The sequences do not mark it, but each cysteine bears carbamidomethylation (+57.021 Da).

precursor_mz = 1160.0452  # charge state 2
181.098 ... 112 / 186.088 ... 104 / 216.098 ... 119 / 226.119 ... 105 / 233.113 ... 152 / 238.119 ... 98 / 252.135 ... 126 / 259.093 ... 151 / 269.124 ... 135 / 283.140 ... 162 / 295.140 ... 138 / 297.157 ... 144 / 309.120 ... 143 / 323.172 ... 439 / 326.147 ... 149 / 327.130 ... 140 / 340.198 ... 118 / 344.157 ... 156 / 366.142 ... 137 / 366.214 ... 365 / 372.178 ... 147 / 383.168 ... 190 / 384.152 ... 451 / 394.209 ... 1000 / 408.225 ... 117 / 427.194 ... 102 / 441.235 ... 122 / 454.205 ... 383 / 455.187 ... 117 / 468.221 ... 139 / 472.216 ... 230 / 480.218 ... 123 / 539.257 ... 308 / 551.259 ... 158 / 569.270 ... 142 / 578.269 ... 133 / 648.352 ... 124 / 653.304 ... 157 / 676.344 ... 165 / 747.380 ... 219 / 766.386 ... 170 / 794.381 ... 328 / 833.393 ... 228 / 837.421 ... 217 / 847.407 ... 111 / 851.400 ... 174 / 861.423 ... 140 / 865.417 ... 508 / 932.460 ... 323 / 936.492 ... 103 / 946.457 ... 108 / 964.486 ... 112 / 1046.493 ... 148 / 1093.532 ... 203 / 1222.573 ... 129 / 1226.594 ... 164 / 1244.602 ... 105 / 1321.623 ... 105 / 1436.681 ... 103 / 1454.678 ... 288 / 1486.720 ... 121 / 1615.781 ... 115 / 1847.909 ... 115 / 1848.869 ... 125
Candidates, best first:
#1 QSAGGAPPGAAPGGAAGGAGGPTIEEVD, probability 90%
Precursor error: -0.7 ppm; Matched intensity: 55%; Backbone bonds with an ion: 7 of 27; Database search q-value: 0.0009; From protein: Heat shock protein hsp-1 (hsp-1, P09446); Measured neutral mass: 2318.076 Da
Fragment assignments:
186.088 → AGG internal
216.098 → b2
226.119 → GAP internal
233.113 → y2
252.135 → PPG internal
269.124 → b3-H2O
283.140 → GGAP internal
297.157 → PGAA internal
323.172 → GAPP internal
326.147 → b4-H2O
327.130 → b4-NH3
344.157 → b4
372.178 → IEE internal
383.168 → b5-H2O
384.152 → b5-NH3
394.209 → PPGAA internal
441.235 → PTIE internal
454.205 → b6-H2O
455.187 → b6-NH3
472.216 → b6
551.259 → b7-H2O
569.270 → b7
766.386 → a10
794.381 → b10
837.421 → a11
847.407 → b11-H2O
865.417 → b11
1436.681 → y17-H2O
1454.678 → y17

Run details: The biological material was derived from Caenorhabditis elegans. The sample: strain: syp-4::ha(ie29); gfp::cosa-1(meIs8); genotype: HA-tagged SYP-4, GFP-tagged COSA-1; material: meiotic nuclei from germline; time: young adult (48 hours after L1); medium: peptone-enriched nematode growth medium with E. coli OP50; treatment: bait: anti-HA antibody (SYP-4::HA); extract: anti-HA immunoprecipitation, in-gel digestion. Digest: chymotrypsin.